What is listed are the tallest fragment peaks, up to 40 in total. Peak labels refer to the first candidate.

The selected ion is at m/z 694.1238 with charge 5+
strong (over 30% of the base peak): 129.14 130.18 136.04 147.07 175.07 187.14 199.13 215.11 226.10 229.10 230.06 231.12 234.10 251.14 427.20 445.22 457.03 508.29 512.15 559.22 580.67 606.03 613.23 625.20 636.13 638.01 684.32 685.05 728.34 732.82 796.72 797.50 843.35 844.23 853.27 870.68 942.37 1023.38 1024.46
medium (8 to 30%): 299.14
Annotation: nothing assigned
Rank 1: unknown
Observed mass: 3465.583 Da

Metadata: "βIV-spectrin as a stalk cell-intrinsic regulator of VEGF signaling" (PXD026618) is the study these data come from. Source organism: Mus musculus. Sample details: material: endothelial cells. The instrument in this experiment was Orbitrap Fusion Lumos. Expect fragment mass errors of up to 0.5 m/z.